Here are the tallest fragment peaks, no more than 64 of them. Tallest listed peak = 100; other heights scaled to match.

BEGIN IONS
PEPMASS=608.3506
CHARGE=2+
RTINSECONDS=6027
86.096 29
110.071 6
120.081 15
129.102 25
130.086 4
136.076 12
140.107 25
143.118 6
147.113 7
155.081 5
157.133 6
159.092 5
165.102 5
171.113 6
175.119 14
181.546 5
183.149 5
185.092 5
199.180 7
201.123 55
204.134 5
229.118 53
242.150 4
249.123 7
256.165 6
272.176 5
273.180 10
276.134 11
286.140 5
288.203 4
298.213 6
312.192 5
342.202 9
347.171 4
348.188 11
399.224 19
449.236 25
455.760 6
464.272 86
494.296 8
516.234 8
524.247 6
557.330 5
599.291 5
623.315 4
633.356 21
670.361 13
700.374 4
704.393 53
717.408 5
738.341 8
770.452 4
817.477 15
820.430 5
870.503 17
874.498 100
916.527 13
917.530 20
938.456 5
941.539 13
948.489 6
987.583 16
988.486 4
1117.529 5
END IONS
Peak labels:
147.11	y1
204.13	y2
348.19	y4
449.24	y5
633.36	y6
704.39	y7
817.48	y8
874.50	y9
987.58	y10
494.30	y10++
229.12	b2
342.20	b3
399.22	b4
129.10	y1-H2O
130.09	y1-NH3
201.12	a2
143.12	internal IG-CO
171.11	internal IG
242.15	internal GIA
256.17	internal AK(prop)
86.10	Imm-L/I
Likeliest peptide: DLIGIAK(prop)TGSGK (strong)
Molecular formula: C53H94N14O18
Precursor mass error: -0.3 ppm
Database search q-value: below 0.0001
Protein match: Probable ATP-dependent RNA helicase DDX46 (DDX46, Q7L014)
Protein's organism: Homo sapiens

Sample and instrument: Organisms in this study: Escherichia coli and Homo sapiens. Sample details: strain: A549; material: cells; treatment: 4% formaldehyde fixation; dose: 1 mM labeling reagent; time: 30 min labeling; medium: Ham's F-12K with 10% FBS. Protein digestion was performed with trypsin. Spectra were recorded on Orbitrap Eclipse using HCD fragmentation.